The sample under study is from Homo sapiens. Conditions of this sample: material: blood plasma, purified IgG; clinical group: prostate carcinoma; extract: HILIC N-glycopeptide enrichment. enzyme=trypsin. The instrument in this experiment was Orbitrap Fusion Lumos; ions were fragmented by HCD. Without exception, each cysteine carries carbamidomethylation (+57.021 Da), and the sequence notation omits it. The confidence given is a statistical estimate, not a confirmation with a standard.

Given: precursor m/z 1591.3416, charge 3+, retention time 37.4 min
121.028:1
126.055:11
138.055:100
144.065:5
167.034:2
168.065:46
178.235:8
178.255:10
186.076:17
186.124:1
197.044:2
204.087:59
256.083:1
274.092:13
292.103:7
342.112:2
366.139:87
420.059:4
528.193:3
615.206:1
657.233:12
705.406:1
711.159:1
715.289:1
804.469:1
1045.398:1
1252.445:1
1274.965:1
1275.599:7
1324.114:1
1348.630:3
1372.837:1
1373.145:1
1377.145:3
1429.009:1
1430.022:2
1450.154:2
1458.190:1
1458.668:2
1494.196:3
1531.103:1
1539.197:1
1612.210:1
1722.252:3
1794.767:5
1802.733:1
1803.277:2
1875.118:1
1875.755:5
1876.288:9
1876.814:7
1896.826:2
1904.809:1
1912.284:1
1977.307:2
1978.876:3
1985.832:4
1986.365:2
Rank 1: LAGKPTHVN[Glycan:HexNAc5Hex6Fuc1NeuAc1]VSVVMAEVDGTCY 0.90
PTMs: an N-glycan of composition HexNAc5Hex6Fuc1NeuAc1 on N9; Calculated mass: 4771.0019 Da; Share of listed intensity explained: 76%; Source protein: Isoform 1 of Immunoglobulin heavy constant alpha 1 (IGHA1, P01876-1); Order taken from the database: L1-H7, N9-V13, M14-V17, D18-T20, C21-Y22
Peak labels:
138.055: HexNAc fragment oxonium
144.065: HexNAc fragment oxonium
168.065: HexNAc-2H2O oxonium
186.076: HexNAc-H2O oxonium
186.124: int GK
204.087: HexNAc oxonium
274.092: NeuAc-H2O oxonium
292.103: NeuAc oxonium
342.112: y2
366.139: HexHexNAc oxonium
528.193: Hex2HexNAc oxonium
615.206: y5
657.233: HexHexNAcNeuAc oxonium
705.406: b7
804.469: b8
1045.398: y9
1348.630: Y1+Fuc(2+)
1377.145: Y2(2+)
1458.190: Y3(2+)
1539.197: Y4(2+)